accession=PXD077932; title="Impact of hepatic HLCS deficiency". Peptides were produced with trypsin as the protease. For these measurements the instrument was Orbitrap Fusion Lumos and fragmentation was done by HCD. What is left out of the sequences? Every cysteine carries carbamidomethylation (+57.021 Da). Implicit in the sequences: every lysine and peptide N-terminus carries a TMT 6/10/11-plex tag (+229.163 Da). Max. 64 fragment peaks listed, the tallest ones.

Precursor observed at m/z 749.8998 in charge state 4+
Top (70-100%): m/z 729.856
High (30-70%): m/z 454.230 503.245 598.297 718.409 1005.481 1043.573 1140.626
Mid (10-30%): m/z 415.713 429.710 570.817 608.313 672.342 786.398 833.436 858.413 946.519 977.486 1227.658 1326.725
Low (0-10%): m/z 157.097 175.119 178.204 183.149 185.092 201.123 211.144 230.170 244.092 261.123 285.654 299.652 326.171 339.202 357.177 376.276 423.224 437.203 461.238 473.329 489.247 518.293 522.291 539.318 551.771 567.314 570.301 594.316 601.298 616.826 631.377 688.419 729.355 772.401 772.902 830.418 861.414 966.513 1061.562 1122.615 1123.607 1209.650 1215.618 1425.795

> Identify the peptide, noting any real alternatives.
* ACHPYFPLQDIVVSPPLDSLTLER [almost certain, 99%]

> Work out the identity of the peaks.
- b10++, 729.856
- b6, 1005.481
- y10, 1140.626
- y9, 1043.573
- b6++, 503.245
- b3, 598.297
- internal-PLQD, 454.230
- y6, 718.409
- y11, 1227.658
- y10++, 570.817
- b5, 858.413
- b8++, 608.313
- a6, 977.486
- y7, 833.436
- b5++, 429.710
- y12, 1326.725
- y8, 946.519
- b11++, 786.398
- b9++, 672.342
- internal-PL-CO, 183.149
- a3, 570.301
- y1, 175.119
- a5, 830.418
- internal-PLQ, 339.202
- b7++, 551.771
- y9++, 522.291
- b2, 461.238
- internal-QD, 244.092
- internal-PL, 211.144
- y10-NH3, 1123.607
- internal-PPLD, 423.224
- y4, 518.293
- internal-SP-CO, 157.097
- internal-PLD, 326.171
- y13, 1425.795
- intact tag, 230.170
- y10-H2O, 1122.615
- internal-LQD, 357.177
- internal-SL, 201.123
- internal-PLQDI, 567.314
- b3++, 299.652
- y11-H2O, 1209.650
- b8, 1215.618
- y5, 631.377
- internal-SP, 185.092
- internal-PY, 261.123

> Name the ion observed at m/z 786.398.
The identity of the m/z 786.398 peak is b11++: the first 11 residues (ACHPYFPLQDI), charge 2+.

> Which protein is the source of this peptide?
Bile acid-CoA:amino acid N-acyltransferase (Baat, Q91X34), residues 107 to 130.

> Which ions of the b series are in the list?
b2, b3, b5, b6, b7, b8, b9, b10 and b11.